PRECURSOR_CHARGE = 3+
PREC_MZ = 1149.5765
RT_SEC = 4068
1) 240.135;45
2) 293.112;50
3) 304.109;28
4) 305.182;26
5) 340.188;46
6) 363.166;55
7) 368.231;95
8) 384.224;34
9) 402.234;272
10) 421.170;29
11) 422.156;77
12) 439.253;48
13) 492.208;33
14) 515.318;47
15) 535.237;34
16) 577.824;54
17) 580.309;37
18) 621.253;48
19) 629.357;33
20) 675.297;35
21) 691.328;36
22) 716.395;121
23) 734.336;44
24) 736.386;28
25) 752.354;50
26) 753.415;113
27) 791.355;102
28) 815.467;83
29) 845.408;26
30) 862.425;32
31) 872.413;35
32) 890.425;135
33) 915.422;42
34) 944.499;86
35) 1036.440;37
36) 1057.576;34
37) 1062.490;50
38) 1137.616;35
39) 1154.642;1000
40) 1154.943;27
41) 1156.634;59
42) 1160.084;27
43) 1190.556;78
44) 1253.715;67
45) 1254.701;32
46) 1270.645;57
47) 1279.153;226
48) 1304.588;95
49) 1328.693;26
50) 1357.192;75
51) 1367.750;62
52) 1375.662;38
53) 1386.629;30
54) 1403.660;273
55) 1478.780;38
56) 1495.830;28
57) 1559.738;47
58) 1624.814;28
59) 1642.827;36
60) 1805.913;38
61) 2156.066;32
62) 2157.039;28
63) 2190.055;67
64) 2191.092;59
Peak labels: 305.182 -> y3 +TGK, 402.234 -> y4 +P, 515.318 -> y5 +L, 629.357 -> y6 +N, 716.395 -> y7 +S, 815.467 -> y8 +V, 944.499 -> y9 +E, 1057.576 -> y10 +L, 1154.642 -> y11 +P, 577.824 -> y11 2+, 1253.715 -> y12 +V, 1367.750 -> y13 +N, 1495.830 -> y14 +Q, 2190.055 -> y20, 1279.153 -> y24 2+, 1328.693 -> y25 2+ +V, 1357.192 -> y26 2+ +G, 363.166 -> b3 +AQY, 492.208 -> b4 +E, 621.253 -> b5 +E, 734.336 -> b6 +L, 791.355 -> b7 +G, 890.425 -> b8 +V, 384.224 -> y4-H2O, 1137.616 -> y11-NH3, 1478.780 -> y14-NH3, 1270.645 -> y24-NH3 2+, 872.413 -> b8-H2O, 862.425 -> a8, 240.135 -> int. PAA, 293.112 -> int. YE, 340.188 -> int. PLE, 368.231 -> int. PAAK, 421.170 -> int. QYE, 422.156 -> int. YEE, 439.253 -> int. VPLE, 535.237 -> int. YEEL, 580.309 -> int. PAAKPN[+0.9840]
Possible identities:
1. AQYEELGVPAAKPN[+0.9840]GDYFQNVPLEVSNLPTGK: 0.90
PTMs: deamidation on N14
Calculated monoisotopic mass: 3445.7042 Da
Matched intensity: 71%
Bond coverage: 19 of 31
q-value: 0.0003
Measured neutral mass: 3445.708 Da
Order not fixed by the main ion series: A1-Y3, P9-K12, P13-F18, T30-K32

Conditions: The sample derives from Maribacter sp. MAR_2009_72. Digestion protease: trypsin. Spectra were recorded on Q Exactive HF using HCD fragmentation.